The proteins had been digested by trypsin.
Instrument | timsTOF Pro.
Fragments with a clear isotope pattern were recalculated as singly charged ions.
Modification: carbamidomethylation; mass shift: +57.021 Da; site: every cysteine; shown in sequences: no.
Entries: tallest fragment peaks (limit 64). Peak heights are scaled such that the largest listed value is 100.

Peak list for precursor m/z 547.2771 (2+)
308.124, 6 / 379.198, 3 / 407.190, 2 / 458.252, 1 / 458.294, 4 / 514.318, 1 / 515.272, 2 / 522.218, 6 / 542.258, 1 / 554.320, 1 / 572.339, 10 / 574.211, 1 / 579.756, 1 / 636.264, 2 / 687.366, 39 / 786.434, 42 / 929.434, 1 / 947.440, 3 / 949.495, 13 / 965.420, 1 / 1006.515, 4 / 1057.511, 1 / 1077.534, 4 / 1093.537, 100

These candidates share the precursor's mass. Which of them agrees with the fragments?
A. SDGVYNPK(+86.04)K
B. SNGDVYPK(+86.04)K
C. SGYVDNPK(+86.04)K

(C)
Match counts for b and y ions: 6 for A, 4 for B and 11 for C.

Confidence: good
Assigned peaks: 308.124 b3, 379.198 a4, 407.190 b4, 458.294 y3, 522.218 b5, 572.339 y4, 636.264 b6, 687.366 y5, 786.434 y6, 929.434 b8-H2O, 947.440 b8, 949.495 y7, 1006.515 y8